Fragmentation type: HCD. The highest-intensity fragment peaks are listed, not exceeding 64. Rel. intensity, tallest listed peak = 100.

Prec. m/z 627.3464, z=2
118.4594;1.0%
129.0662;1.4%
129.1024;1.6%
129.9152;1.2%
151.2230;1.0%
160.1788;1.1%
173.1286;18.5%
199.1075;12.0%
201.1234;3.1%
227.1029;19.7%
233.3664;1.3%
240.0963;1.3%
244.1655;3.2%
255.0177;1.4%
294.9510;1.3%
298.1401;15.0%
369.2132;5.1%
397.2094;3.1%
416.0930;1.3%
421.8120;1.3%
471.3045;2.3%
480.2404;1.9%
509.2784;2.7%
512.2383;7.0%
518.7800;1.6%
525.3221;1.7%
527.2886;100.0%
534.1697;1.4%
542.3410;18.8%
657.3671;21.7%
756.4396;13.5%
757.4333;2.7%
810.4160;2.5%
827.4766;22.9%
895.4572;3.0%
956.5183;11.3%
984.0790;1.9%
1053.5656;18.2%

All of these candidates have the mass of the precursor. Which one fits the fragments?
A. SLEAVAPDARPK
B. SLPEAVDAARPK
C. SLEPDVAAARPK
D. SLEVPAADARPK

B, peptide SLPEAVDAARPK.

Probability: 99%
Fragment assignments: y10++ 527.2886, y8 827.4766, y6 657.3671, int PE 227.1029, y5 542.3410, a2 173.1286, y10 1053.5656, int PEA 298.1401, y7 756.4396, int PE-CO 199.1075, y9 956.5183, int PEAVD 512.2383, y2 244.1655, int PEAV 397.2094, b2 201.1234, y4 471.3045, b5-H2O 480.2404, y1-H2O 129.1024, y10-NH3++ 518.7800